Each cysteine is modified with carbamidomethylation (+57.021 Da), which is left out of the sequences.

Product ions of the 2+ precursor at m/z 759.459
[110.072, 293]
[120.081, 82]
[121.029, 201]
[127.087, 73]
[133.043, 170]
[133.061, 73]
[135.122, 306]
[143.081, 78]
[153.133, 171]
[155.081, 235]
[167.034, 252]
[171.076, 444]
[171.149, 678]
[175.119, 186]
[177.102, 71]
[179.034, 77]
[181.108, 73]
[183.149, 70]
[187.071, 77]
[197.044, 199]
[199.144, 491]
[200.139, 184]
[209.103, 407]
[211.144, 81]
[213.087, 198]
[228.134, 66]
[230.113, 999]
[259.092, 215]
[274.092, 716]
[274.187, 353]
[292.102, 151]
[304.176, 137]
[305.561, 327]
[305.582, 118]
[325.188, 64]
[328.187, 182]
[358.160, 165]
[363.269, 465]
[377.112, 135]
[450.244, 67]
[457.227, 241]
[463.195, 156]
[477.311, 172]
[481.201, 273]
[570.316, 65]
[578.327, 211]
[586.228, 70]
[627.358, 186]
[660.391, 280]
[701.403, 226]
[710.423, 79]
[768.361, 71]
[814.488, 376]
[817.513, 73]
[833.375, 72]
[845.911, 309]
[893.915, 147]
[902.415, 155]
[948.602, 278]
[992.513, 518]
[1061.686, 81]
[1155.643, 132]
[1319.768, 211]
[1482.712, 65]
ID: VVEELK[Label:13C(6)]LSHNPLK[Label:13C(6)] [99%]
Modified residues: a heavy SILAC label on K6 and a heavy SILAC label on K13
Formula: C56[13C]12H116N18O20
Theoretical neutral mass: 1516.9016 Da
Fragment ions: 110.072 Imm-H; 135.122 y(1)-H2O; 153.133 y(1); 171.149 a(2); 199.144 b(2); 325.188 int(NPL); 328.187 b(3); 358.160 int(VEE); 363.269 y(3); 457.227 b(4); 477.311 y(4); 570.316 b(5); 578.327 b(10)²⁺; 660.391 y(11)²⁺; 701.403 y(6); 814.488 y(7); 817.513 b(7); 948.602 y(8); 1061.686 y(9); 1155.643 b(10); 1319.768 y(11)

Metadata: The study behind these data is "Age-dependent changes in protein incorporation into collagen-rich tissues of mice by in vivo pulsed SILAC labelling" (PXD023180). Sample: Mus musculus. The sample: treatment: pulsed SILAC heavy lysine diet. Digestion was done with trypsin. Fragmented using HCD.